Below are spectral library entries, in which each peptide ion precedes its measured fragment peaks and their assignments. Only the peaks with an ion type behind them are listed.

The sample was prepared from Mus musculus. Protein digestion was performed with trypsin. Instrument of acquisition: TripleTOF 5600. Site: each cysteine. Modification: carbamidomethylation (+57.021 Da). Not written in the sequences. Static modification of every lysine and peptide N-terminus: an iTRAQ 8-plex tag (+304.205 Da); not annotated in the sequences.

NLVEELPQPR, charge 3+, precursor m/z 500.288
158.091 (9) y1-NH3
175.120 (27) y1
198.125 (7) PQ-CO internal
226.119 (18) PQ internal
241.081 (5) EE-H2O internal
255.144 (32) y2-NH3
259.091 (11) EE internal
272.172 (23) y2
391.256 (8) a1
400.230 (5) y3
419.253 (100) b1
480.256 (7) y4-NH3
497.283 (67) y4
504.345 (26) a2
532.338 (72) b2
610.364 (21) y5
631.403 (13) b3
739.411 (15) y6
760.459 (6) b4
850.442 (5) y7-H2O
868.454 (47) y7
889.492 (10) b5
Conf.: 0.99